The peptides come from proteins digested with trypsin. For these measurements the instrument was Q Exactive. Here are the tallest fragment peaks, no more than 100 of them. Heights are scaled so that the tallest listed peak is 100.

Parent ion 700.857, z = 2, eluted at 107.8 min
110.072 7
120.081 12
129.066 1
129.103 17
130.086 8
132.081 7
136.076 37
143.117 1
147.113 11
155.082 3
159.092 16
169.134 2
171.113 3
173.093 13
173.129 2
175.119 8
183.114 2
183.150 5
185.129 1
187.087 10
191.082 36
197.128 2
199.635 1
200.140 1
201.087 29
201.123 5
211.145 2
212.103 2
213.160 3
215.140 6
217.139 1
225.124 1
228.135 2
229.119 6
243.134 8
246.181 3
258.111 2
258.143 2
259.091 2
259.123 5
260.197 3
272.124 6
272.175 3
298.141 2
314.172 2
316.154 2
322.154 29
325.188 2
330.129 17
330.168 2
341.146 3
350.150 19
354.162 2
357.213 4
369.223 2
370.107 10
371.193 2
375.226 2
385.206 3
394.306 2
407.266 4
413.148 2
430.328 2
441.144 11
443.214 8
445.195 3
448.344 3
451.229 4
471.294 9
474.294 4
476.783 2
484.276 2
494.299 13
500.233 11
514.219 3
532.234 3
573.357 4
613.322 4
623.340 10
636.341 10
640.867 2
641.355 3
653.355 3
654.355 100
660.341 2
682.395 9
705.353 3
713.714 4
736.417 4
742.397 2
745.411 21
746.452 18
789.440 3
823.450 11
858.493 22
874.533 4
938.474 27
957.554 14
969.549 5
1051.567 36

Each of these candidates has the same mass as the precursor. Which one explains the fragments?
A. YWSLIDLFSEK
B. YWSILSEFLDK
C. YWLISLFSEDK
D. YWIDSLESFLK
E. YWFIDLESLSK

Final answer: D, YWIDSLESFLK. Matched b and y ions by option: 4 for A, 4 for B, 4 for C, 10 for D and 3 for E.

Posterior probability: 99%
Fragment annotation: 147.113 [y1 +K], 260.197 [y2 +L], 407.266 [y3 +F], 494.299 [y4 +S], 623.340 [y5 +E], 736.417 [y6 +L], 823.450 [y7 +S], 938.474 [y8 +D], 1051.567 [y9 +I], 350.150 [b2 +YW], 129.103 [y1-H2O], 130.086 [y1-NH3], 322.154 [a2], 330.168 [SLE internal], 445.195 [DSLE internal], 120.081 [imm(F)], 136.076 [imm(Y)], 159.092 [imm(W)]